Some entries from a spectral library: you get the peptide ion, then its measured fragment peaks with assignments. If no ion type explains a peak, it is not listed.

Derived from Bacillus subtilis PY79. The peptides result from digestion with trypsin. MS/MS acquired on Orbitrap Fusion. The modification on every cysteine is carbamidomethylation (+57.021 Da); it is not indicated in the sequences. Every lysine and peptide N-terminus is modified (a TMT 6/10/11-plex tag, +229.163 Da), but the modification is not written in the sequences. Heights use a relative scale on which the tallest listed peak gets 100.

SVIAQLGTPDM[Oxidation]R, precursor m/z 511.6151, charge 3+
175.119,8.0 <y1>
230.170,45.9 <whole tag>
258.156,47.2 <y2-CH4SO>
317.203,13.6 <b1>
322.155,17.8 <y2>
388.277,12.3 <a2>
416.272,62.8 <b2>
470.237,19.7 <y4-CH4SO>
501.361,12.2 <a3>
529.356,100.0 <b3>
534.235,18.8 <y4>
600.393,78.6 <b4>
628.306,37.1 <y6-CH4SO>
692.305,17.9 <y6>
700.458,8.7 <a5>
728.452,56.7 <b5>
741.391,18.5 <y7-CH4SO>
999.609,6.3 <b8>
Match probability: 99%

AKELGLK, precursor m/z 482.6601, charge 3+
230.171,19.4 <whole tag>
273.214,2.1 <a1>
301.209,2.9 <b1>
376.278,7.4 <y1>
489.363,2.4 <y2>
546.385,9.6 <y3>
630.474,3.2 <a2>
658.470,2.7 <b2>
659.470,5.8 <y4>
759.517,8.6 <a3>
787.513,14.0 <b3>
872.603,4.2 <a4>
900.594,5.2 <b4>
957.619,9.2 <b5>
1042.702,5.4 <a6>
1070.703,4.2 <b6>
1145.774,4.8 <y6>
1445.975,100.0 <parent>
Match probability: 99%

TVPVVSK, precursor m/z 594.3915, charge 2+
230.171,97.8 <whole tag>
303.224,27.0 <a1>
331.219,100.0 <b1>
376.277,39.7 <y1>
402.293,29.9 <a2>
412.277,9.1 <b2-H2O>
430.288,55.5 <b2>
463.309,36.0 <y2>
562.378,34.1 <y3>
598.414,7.6 <a4>
626.411,14.0 <b4>
661.447,4.8 <y4>
725.482,9.8 <b5>
758.500,57.0 <y5>
857.570,4.7 <y6>
Match probability: 99%

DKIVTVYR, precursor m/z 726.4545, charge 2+
136.076,15.6 <Imm-Y>
175.119,84.0 <y1>
230.171,100.0 <whole tag>
321.156,17.9 <y2-NH3>
338.183,14.6 <y2>
345.198,29.5 <b1>
508.333,37.5 <b5++>
554.359,20.1 <y7++>
557.868,13.0 <b6++>
637.368,13.5 <y5>
702.457,47.8 <b2>
787.545,31.4 <a3>
815.541,46.2 <b3>
886.615,15.0 <a4>
887.617,15.6 <a4 isotope>
914.609,72.4 <b4>
997.647,17.6 <b5-H2O>
1015.657,23.7 <b5>
Match probability: 99%